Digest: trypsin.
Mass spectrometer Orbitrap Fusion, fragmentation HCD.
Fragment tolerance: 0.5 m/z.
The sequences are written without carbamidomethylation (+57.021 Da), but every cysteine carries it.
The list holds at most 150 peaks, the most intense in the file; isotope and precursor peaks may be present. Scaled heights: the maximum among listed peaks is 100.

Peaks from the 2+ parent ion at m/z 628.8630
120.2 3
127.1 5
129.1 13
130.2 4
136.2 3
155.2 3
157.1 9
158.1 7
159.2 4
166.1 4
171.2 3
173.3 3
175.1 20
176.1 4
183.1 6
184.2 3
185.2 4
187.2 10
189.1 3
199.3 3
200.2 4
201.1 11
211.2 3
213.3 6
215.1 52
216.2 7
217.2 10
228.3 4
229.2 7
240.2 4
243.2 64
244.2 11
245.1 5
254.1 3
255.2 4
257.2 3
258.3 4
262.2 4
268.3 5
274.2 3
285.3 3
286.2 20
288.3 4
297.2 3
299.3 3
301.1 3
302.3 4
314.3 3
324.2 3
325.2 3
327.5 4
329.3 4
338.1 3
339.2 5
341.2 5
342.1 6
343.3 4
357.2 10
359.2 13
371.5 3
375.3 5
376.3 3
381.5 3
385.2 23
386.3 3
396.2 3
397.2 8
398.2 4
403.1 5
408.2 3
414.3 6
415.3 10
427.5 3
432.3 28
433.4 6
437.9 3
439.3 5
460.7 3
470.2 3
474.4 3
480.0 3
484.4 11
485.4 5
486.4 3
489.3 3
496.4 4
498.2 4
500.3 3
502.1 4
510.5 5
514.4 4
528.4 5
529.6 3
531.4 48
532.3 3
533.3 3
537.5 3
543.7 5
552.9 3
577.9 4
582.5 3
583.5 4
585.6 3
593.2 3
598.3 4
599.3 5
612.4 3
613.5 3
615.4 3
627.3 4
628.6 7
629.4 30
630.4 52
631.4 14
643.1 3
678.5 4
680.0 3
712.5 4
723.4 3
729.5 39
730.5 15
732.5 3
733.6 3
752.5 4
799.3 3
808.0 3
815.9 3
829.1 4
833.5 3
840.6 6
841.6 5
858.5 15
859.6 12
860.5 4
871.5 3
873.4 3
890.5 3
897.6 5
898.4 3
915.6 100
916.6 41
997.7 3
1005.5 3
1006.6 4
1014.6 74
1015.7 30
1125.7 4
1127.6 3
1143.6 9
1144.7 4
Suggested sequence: LEVGEVVVGTVR (prob. 99%)
Molecular formula: C55H97N15O18
Calculated monoisotopic mass: 1255.7136 Da
Backbone bonds with an ion: 10 of 11
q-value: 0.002
Precursor neutral mass: 1255.711 Da
Marked peaks: 157.1 -> y1-H2O, 175.1 -> y1, 215.1 -> a2, 243.2 -> b2, 274.2 -> y2, 314.3 -> a3, 324.2 -> b3-H2O, 342.1 -> b3, 357.2 -> y3-H2O, 375.3 -> y3, 414.3 -> y4-H2O, 415.3 -> y4-NH3, 432.3 -> y4, 433.4 -> y4 iso1, 500.3 -> a5, 531.4 -> y5, 532.3 -> y5 iso1, 612.4 -> y6-H2O, 729.5 -> y7, 730.5 -> y7 iso1, 858.5 -> y8, 897.6 -> y9-H2O, 915.6 -> y9, 916.6 -> y9 iso1, 1014.6 -> y10, 1015.7 -> y10 iso1, 1125.7 -> y11-H2O, 1143.6 -> y11, 1144.7 -> y11 iso1